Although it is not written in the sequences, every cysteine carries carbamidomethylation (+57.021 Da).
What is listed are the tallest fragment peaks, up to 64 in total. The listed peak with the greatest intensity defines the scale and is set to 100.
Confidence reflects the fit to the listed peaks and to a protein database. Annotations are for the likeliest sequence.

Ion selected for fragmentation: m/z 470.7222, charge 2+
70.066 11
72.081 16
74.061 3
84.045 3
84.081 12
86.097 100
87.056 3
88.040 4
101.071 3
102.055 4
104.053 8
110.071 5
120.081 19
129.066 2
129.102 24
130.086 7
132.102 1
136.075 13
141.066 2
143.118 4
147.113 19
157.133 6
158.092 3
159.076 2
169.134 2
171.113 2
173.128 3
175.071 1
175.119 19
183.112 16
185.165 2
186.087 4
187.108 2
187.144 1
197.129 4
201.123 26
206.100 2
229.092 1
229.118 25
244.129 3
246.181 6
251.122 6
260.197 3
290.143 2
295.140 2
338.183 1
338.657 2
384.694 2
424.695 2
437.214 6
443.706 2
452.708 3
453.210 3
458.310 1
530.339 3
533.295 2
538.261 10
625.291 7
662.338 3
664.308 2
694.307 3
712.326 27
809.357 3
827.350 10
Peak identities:
74.061,imm(T)
86.097,imm(L/I)
88.040,imm(D)
120.081,imm(F)
158.092,y1-NH3
175.071,int SS
175.119,y1
201.123,a2
229.118,b2
290.143,y2
437.214,y3
538.261,y4
625.291,y5
694.307,y6-H2O
712.326,y6
827.350,y7
Possible identities:
  LDSSTFDR | very strong
Formula: C39H61N11O16
Intensity explained: 53%
Cleavages seen: 7 of 7
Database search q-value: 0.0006
Stretches of unproven order: none

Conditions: Enzyme: trypsin.